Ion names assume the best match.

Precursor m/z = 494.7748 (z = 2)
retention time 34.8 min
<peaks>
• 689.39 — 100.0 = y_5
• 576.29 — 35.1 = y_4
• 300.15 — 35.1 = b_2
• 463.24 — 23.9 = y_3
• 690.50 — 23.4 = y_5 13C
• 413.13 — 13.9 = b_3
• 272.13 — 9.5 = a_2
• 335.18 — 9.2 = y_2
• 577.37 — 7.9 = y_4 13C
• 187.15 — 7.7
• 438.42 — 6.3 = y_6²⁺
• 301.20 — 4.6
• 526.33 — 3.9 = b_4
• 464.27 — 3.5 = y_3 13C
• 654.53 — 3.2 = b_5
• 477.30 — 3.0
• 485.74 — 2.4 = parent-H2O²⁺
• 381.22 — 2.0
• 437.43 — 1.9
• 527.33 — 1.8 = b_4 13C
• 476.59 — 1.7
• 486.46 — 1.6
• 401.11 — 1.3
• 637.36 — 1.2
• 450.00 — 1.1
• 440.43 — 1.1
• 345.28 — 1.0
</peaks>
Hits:
* LWLLQC[Carbamidomethyl]R [99%]
Modifications: carbamidomethylation on C6 | Chemical formula: C45H73N13O10S | Theoretical neutral mass: 987.5324 Da | Precursor mass error: +2.7 ppm | Matched intensity: 91% | Bond coverage: 5 of 6 | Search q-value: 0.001 | Protein: Pyruvate, phosphate dikinase (Tb11.02.4150, Q385E1) | Position in protein: 359-365 | Residues whose order the peaks leave open: C6-R7

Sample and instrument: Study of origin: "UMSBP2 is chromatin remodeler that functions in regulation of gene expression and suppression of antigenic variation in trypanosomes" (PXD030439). organism=Trypanosoma brucei. Cell lysate passed over TbUMSBP2 affinity column; high-salt eluates separated by SDS-PAGE, bands excised and trypsin-digested; peptides analysed by LC-MS/MS on LTQ Orbitrap. Sample details: material: cell lysate; treatment: affinity pull-down with TbUMSBP2 bait; extract: high-salt eluate, SDS-PAGE gel band, tryptic digest. Protein digestion was performed with trypsin. Instrument and fragmentation method: LTQ Orbitrap, CID. Low-resolution MS/MS; allow 0.5 m/z on fragment masses.